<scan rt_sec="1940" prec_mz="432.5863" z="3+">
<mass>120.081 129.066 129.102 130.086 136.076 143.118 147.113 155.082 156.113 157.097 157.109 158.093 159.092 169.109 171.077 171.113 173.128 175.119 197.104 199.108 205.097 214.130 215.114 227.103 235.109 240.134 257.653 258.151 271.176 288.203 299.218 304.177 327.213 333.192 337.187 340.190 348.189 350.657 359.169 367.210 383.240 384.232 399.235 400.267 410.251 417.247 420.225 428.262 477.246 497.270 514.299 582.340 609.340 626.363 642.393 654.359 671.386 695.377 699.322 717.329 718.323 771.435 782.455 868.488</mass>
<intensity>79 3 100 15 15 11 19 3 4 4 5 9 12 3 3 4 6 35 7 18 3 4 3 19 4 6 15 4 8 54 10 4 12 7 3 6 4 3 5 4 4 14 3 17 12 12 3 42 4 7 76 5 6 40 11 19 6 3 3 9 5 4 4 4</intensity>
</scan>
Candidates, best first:
1. RGLTPEKPELR: firm, 99%
Modifications: none
Formula: C56H98N18O17
Precursor mass error: +1.0 ppm
Intensity explained: 55%
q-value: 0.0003
Protein match: Pyruvate ferredoxin/flavodoxin oxidoreductase family protein (TDE_0665, Q73PY0)
Residues: 208-218
Precursor neutral mass: 1294.737 Da
Residues whose order the peaks leave open: R1-G2
Assigned peaks:
y1 +R	175.119
y2 +L	288.203
y3 +E	417.247
y4 +P	514.299
y4++	257.653
y5 +K	642.393
y6 +E	771.435
y7 +P	868.488
b2 +RG	214.130
b3 +L	327.213
b4 +T	428.262
b6 +PE	654.359
b7 +K	782.455
y1-H2O	157.109
y1-NH3	158.093
y2-NH3	271.176
y3-H2O	399.235
y4-NH3	497.270
b2-NH3	197.104
b4-H2O	410.251
a3	299.218
a4	400.267
a6	626.363
int(GL-CO)	143.118
int(GL)	171.113
int(TP)	199.108
int(PE)	227.103
int(PEL)	340.190

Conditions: Organism(s): Treponema denticola ATCC 35405. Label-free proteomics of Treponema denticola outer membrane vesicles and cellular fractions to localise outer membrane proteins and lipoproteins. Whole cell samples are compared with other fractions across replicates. Protease for the digest: trypsin. Data were collected with HCD fragmentation on Q Exactive.